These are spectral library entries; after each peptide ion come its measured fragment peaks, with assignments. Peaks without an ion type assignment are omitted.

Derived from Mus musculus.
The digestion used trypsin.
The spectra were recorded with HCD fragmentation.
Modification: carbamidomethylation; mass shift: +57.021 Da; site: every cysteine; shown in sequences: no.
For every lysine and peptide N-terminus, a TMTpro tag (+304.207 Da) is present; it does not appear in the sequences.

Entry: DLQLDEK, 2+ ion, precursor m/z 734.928
305.21; 1996 tag ion
420.24; 7911 b1
451.32; 3805 y1
505.33; 601 a2
533.33; 2971 b2
562.35; 610 y2-H2O
580.36; 7328 y2
633.39; 770 a3
661.38; 6096 b3
695.39; 4135 y3
725.92; 2170 prec-H2O(2+)
746.47; 616 a4
774.47; 3536 b4
808.47; 4212 y4
889.49; 10000 b5
918.52; 404 y5-H2O
919.51; 670 y5-NH3
936.53; 2377 y5
990.54; 518 a6
1018.54; 4523 b6
1049.62; 5539 y6
Reliability: secure, 99%

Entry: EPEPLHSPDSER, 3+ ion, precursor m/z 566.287
175.12; 2718 y1
305.21; 3446 tag ion
391.19; 3286 y3
405.18; 1855 y7-H2O(2+)
414.19; 3982 y7(2+)
434.26; 6309 b1
504.28; 1835 b6(2+)
510.25; 951 y9-H2O(2+)
519.25; 1974 y9(2+)
531.31; 747 b2
547.79; 1452 b7(2+)
560.28; 2295 prec-H2O(3+)
603.27; 6174 y5
632.30; 1529 y11(2+)
660.35; 10000 b3
690.30; 8988 y6
827.36; 5543 y7
842.49; 1606 a5
870.49; 6922 b5
1037.50; 1510 y9
1263.60; 845 y11
Reliability: secure, 99%

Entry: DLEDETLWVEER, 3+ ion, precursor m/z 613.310
158.09; 352 y1-NH3
159.09; 2991 imm(W)
175.12; 1500 y1
217.08; 271 ED-CO internal
227.07; 302 ED-H2O internal
245.08; 1050 ED internal
272.18; 190 LW-CO internal
286.15; 204 y2-H2O
287.13; 239 y2-NH3
300.17; 257 LW internal
304.16; 2025 y2
328.11; 812 DET-H2O internal
346.12; 170 DET internal
351.17; 471 y5-NH3(2+)
359.68; 165 y5(2+)
415.19; 273 y3-H2O
416.18; 168 y3-NH3
420.24; 1523 b1
433.20; 1677 y3
505.33; 191 a2
532.27; 3997 y4
533.33; 1965 b2
634.37; 259 a3
662.37; 3464 b3
700.34; 170 y5-H2O
701.32; 259 y5-NH3
718.35; 10000 y5
759.38; 272 b4-H2O
777.39; 4392 b4
831.44; 2825 y6
878.44; 289 a5
906.44; 2817 b5
932.48; 1526 y7
979.49; 255 a6
989.47; 3606 b6-H2O
1007.48; 2466 b6
1061.53; 271 y8
1092.57; 188 a7
1102.56; 575 b7-H2O
1120.57; 1337 b7
1176.55; 392 y9
Reliability: secure, 99%